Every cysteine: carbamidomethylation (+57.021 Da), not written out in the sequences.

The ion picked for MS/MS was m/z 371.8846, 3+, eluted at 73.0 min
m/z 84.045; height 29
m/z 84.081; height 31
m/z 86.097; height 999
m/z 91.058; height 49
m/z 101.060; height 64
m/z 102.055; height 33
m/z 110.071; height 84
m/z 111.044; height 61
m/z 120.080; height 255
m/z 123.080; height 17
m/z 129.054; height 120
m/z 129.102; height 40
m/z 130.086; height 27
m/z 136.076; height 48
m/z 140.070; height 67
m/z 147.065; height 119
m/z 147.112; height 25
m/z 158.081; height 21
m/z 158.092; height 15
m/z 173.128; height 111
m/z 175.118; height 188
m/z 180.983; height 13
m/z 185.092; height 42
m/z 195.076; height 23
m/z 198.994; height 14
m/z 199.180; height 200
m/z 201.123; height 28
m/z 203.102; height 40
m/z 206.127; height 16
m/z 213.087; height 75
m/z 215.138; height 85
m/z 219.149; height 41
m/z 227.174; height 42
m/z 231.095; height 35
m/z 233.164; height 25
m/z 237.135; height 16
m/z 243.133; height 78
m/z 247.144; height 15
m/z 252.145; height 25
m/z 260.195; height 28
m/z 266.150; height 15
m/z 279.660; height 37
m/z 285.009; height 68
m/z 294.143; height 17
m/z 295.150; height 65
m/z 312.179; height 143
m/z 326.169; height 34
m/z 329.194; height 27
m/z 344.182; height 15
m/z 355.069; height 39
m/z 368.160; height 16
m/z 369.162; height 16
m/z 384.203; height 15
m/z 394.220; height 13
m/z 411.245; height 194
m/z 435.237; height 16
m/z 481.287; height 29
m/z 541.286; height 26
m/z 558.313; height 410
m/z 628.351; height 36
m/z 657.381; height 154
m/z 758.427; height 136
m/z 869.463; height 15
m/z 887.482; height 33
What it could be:
  LLETVFVHR (firm, 99%)
PTMs: none; Elemental formula: C52H84N14O13; Calculated monoisotopic mass: 1112.6342 Da; Precursor error: -2.0 ppm; Bond coverage: 7 of 8; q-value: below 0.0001; Source protein: very-long-chain enoyl-CoA reductase (MEDL_17053, A0A8S3R6L9); Species: Mytilus edulis; Residues the ladder does not order: none
Peaks accounted for:
m/z 84.045; height 29; id imm(E-H2O)
m/z 84.081; height 31; id unknown
m/z 86.097; height 999; id imm(L/I)
m/z 91.058; height 49; id unknown
m/z 101.060; height 64; id unknown
m/z 102.055; height 33; id imm(E)
m/z 110.071; height 84; id imm(H)
m/z 111.044; height 61; id unknown
m/z 120.080; height 255; id imm(F)
m/z 123.080; height 17; id unknown
m/z 129.054; height 120; id unknown
m/z 129.102; height 40; id unknown
m/z 130.086; height 27; id unknown
m/z 136.076; height 48; id unknown
m/z 140.070; height 67; id unknown
m/z 147.065; height 119; id unknown
m/z 147.112; height 25; id unknown
m/z 158.081; height 21; id unknown
m/z 158.092; height 15; id y1-NH3
m/z 173.128; height 111; id int TV-CO
m/z 175.118; height 188; id y1
m/z 180.983; height 13; id unknown
m/z 185.092; height 42; id unknown
m/z 195.076; height 23; id unknown
m/z 198.994; height 14; id unknown
m/z 199.180; height 200; id a2
m/z 201.123; height 28; id int TV
m/z 203.102; height 40; id int ET-CO
m/z 206.127; height 16; id y3 2+
m/z 213.087; height 75; id int ET-H2O
m/z 215.138; height 85; id int LE-CO
m/z 219.149; height 41; id int VF-CO
m/z 227.174; height 42; id b2
m/z 231.095; height 35; id int ET
m/z 233.164; height 25; id unknown
m/z 237.135; height 16; id int VH
m/z 243.133; height 78; id int LE
m/z 247.144; height 15; id int VF
m/z 252.145; height 25; id unknown
m/z 260.195; height 28; id unknown
m/z 266.150; height 15; id unknown
m/z 279.660; height 37; id y4 2+
m/z 285.009; height 68; id unknown
m/z 294.143; height 17; id unknown
m/z 295.150; height 65; id y2-NH3
m/z 312.179; height 143; id y2
m/z 326.169; height 34; id int LET-H2O
m/z 329.194; height 27; id y5 2+
m/z 344.182; height 15; id int LET
m/z 355.069; height 39; id unknown
m/z 368.160; height 16; id unknown
m/z 369.162; height 16; id unknown
m/z 384.203; height 15; id int FVH
m/z 394.220; height 13; id y3-NH3
m/z 411.245; height 194; id y3
m/z 435.237; height 16; id y7-H2O 2+
m/z 481.287; height 29; id unknown
m/z 541.286; height 26; id y4-NH3
m/z 558.313; height 410; id y4
m/z 628.351; height 36; id unknown
m/z 657.381; height 154; id y5
m/z 758.427; height 136; id y6
m/z 869.463; height 15; id y7-H2O
m/z 887.482; height 33; id y7

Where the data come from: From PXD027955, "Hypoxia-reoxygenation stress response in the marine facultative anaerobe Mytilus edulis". This one is from Mytilus edulis. Recorded for this sample: material: digestive gland mitochondria; extract: phosphoprotein enrichment; treatment: normoxic control. Protein cleavage by trypsin. The instrument used was Q Exactive.